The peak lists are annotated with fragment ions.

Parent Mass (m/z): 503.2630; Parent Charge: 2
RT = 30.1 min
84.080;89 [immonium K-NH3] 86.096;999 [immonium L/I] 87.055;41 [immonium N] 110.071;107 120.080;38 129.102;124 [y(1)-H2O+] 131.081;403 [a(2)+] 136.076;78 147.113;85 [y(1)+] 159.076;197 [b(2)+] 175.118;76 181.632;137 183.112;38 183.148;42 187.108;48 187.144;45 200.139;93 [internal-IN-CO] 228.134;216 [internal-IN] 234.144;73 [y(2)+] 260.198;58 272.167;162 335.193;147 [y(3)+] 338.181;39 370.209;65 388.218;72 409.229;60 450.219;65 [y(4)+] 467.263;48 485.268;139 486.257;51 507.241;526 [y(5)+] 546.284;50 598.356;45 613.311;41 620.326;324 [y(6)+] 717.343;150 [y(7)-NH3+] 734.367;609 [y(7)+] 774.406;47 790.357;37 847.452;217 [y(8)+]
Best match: SAINIGDTSK
Assignment confidence: 99%
Formula: C41H72N12O17
Theoretical neutral mass: 1004.5138 Da
Matched intensity: 74%
Bonds covered: 8 of 9
Stretches of unproven order: S1-A2

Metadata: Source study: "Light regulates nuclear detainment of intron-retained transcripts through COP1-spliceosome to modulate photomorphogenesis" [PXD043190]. Source organism: Arabidopsis thaliana. Sample details: genotype: DCS1 overexpression (YFP tag); treatment: immunoprecipitation bait DCS1 (YFP tag). Proteins were subjected to digestion with trypsin. Acquisition: HCD on Orbitrap Fusion.